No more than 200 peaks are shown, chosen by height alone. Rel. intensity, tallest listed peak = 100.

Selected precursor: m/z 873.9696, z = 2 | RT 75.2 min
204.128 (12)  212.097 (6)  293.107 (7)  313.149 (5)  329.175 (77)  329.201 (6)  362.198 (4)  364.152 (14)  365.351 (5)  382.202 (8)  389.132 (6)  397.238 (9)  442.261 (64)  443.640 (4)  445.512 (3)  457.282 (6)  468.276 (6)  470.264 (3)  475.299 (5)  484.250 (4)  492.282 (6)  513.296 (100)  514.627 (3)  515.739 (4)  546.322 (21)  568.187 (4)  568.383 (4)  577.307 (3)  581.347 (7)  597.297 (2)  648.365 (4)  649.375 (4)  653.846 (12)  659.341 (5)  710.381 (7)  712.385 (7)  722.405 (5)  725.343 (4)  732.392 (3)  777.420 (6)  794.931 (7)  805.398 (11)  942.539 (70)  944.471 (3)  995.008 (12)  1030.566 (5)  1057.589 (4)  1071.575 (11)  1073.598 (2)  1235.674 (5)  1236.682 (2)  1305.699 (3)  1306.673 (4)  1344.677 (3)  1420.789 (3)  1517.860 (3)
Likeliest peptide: [Carbamidomethyl]-TAVIAYEPIWAIGTGK
Conf.: probable, 90%
Modified residues: carbamidomethylation on the N-terminus; Monoisotopic mass: 1745.9352 Da; Error: -6.0 ppm; Matched intensity: 66%; Measured neutral mass: 1745.925 Da
What each peak is:
204.128 → y2
362.198 → y4
546.322 → y6
732.392 → y7
942.539 → y9
1071.575 → y10
1305.699 → y12
1517.860 → y14
794.931 → y15²⁺
329.175 → b3
442.261 → b4
513.296 → b5
805.398 → b7
457.282 → y5-H2O
212.097 → b2-H2O
293.107 → internal-YE

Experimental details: The protease here was trypsin.